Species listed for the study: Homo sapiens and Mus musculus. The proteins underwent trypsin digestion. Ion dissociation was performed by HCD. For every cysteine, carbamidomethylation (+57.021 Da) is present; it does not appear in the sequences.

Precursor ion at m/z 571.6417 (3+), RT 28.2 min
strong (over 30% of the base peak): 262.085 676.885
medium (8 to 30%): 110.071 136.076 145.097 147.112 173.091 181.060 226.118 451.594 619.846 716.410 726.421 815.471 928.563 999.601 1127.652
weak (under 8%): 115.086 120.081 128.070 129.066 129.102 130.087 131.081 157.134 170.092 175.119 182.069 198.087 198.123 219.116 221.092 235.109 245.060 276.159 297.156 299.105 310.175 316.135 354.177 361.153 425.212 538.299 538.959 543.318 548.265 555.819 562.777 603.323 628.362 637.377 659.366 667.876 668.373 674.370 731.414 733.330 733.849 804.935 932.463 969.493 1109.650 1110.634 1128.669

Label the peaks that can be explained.
147.112: y1 +K, 276.159: y2 +E, 603.323: y5 +RNG, 716.410: y6 +I, 815.471: y7 +V, 928.563: y8 +L, 999.601: y9 +A, 1127.652: y10 +Q, 628.362: y11 2+ +Q, 676.885: y12 2+ +P, 451.594: y12 3+, 726.421: y13 2+ +V, 262.085: b2 +NM[Oxidation], 361.153: b3 +V, 129.102: y1-H2O, 130.087: y1-NH3, 1109.650: y10-H2O, 1110.634: y10-NH3, 555.819: y10-NH3 2+, 619.846: y11-NH3 2+, 667.876: y12-H2O 2+, 668.373: y12-NH3 2+, 198.087: b2-CH4SO, 245.060: b2-NH3, 297.156: b3-CH4SO, 198.123: PQ-CO internal, 226.118: PQ internal, 354.177: PQQ internal, 425.212: PQQA internal, 538.299: PQQAL internal

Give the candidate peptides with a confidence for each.
1. NM[Oxidation]VPQQALVIRNGEK 99%